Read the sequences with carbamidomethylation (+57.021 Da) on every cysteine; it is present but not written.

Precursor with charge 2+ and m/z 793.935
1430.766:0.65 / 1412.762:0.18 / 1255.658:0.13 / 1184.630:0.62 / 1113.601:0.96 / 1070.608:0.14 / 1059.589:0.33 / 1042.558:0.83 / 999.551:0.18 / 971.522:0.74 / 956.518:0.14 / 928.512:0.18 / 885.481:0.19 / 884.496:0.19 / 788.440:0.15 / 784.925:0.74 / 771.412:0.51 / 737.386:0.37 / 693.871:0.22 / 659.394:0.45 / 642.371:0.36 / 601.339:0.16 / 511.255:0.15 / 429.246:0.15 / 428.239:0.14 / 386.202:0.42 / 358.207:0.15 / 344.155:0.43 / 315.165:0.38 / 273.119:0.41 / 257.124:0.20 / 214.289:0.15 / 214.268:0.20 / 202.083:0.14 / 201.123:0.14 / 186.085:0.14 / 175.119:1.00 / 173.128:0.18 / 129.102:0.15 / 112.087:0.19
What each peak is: 112.087 is Imm-R-NH3, 173.128 is a2, 175.119 is y1, 186.085 is internal NA, 201.123 is b2, 202.083 is internal SN, 257.124 is internal NAA, 273.119 is internal SNA, 315.165 is b3, 344.155 is internal SNAA, 358.207 is a4, 386.202 is b4, 428.239 is y3-NH3, 511.255 is b6-NH3, 601.339 is y11^2+, 642.371 is y5-NH3, 659.394 is y5, 693.871 is y13^2+, 737.386 is y14^2+, 771.412 is y6-NH3, 784.925 is prec-H2O^2+, 788.440 is y6, 884.496 is y7-NH3, 971.522 is y8-NH3, 1042.558 is y9-NH3, 1059.589 is y9, 1113.601 is y10-NH3, 1184.630 is y11-NH3, 1255.658 is y12-NH3, 1412.762 is b14
Call: ISNAAAASIETINRR
Assignment confidence: 0.99
Could also be: nothing close
Molecular formula: C65H115N23O23; Explained intensity: 84%; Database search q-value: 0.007; Measured neutral mass: 1585.855 Da; Order not fixed by the main ion series: A7-I9, T11-R14

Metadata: The sample analysed here came from Hyphomicrobium sp. MC8b. Peptides were produced with trypsin as the protease. Tandem mass spectra were obtained on Q Exactive HF.